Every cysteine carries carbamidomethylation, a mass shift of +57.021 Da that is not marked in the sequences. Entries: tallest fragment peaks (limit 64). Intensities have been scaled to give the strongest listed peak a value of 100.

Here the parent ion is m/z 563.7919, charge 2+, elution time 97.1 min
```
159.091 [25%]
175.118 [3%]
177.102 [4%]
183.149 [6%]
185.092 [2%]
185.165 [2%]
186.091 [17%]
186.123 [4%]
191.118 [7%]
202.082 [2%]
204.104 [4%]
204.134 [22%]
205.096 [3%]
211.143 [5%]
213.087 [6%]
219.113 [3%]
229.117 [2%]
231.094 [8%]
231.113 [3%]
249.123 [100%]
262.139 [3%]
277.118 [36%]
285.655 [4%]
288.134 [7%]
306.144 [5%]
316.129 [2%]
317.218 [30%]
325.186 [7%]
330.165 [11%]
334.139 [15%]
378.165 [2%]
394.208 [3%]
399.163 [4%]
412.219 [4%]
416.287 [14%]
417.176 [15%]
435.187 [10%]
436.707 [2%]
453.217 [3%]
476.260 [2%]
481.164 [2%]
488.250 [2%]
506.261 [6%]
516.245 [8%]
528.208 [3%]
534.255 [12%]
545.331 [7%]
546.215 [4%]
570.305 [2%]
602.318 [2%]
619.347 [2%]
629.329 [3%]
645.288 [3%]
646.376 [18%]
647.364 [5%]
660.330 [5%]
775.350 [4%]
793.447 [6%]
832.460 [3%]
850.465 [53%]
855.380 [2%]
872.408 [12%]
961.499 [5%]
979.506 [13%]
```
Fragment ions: int(GF-CO) (177.10) | y2-H2O (186.12) | y2 (204.13) | int(GF) (205.10) | int(EV) (229.12) | a2 (249.12) | b2 (277.12) | a3 (306.14) | b3-H2O (316.13) | y3 (317.22) | int(TEV) (330.17) | b3 (334.14) | int(FTE) (378.17) | y4 (416.29) | int(EGFT) (435.19) | y5 (545.33) | y6 (646.38) | y7 (793.45) | y8-H2O (832.46) | y8 (850.47) | y9-H2O (961.50) | y9 (979.51)
Plausible peptides: {"FEGFTEVLGK": "very high"}
PTMs: none
Calculated mass: 1125.5706 Da
Matched intensity: 62%
From protein: Transcriptional regulator, LacI family (SPO3684, Q5LM80)
Protein positions: 203-212
Precursor neutral mass: 1125.569 Da

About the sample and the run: Organisms in this study: Alteromonas macleodii and Ruegeria pomeroyi DSS-3. The sample: strain: DSS-3; material: cells; medium: acetate. Enzymatic digestion was performed using trypsin. Analysis was carried out on Orbitrap Fusion.